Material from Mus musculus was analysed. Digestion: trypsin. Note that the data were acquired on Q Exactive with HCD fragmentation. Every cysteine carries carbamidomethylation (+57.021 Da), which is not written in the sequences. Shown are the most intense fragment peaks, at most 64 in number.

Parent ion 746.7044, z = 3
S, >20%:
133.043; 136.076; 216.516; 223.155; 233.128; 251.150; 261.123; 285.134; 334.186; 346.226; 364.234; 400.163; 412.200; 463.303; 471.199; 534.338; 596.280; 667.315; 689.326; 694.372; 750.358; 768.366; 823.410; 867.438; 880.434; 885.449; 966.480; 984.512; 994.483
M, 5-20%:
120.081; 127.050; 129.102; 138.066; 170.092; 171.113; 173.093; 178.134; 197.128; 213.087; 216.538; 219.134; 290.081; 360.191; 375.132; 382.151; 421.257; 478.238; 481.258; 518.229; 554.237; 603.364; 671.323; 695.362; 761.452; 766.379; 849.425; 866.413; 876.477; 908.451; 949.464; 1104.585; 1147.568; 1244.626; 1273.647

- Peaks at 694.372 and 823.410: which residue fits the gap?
  Spacing 129.038 -> glutamate (E), residue mass 129.043.

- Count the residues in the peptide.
  Number of residues: 20.

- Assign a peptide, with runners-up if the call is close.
  * HIIVACEGNPYVPVHFDATV: 99%

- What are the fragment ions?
  219.13 -> y2, 689.33 -> y6, 885.45 -> y8, 984.51 -> y9, 1147.57 -> y10, 1244.63 -> y11, 251.15 -> b2, 364.23 -> b3, 463.30 -> b4, 534.34 -> b5, 694.37 -> b6, 823.41 -> b7, 880.43 -> b8, 994.48 -> b9, 671.32 -> y6-H2O, 867.44 -> y8-H2O, 346.23 -> b3-H2O, 766.38 -> b14-H2O 2+, 908.45 -> b16-H2O 2+, 223.16 -> a2, 966.48 -> a9, 171.11 -> int(VA), 173.09 -> int(AT), 197.13 -> int(VP), 233.13 -> int(PY-CO), 261.12 -> int(PY), 285.13 -> int(HF), 290.08 -> int(CE), 334.19 -> int(PVH), 360.19 -> int(PYV), 400.16 -> int(HFD), 471.20 -> int(HFDA), 481.26 -> int(PVHF), 596.28 -> int(PVHFD), 667.32 -> int(PVHFDA), 120.08 -> imm. F, 133.04 -> imm. C(cam), 136.08 -> imm. Y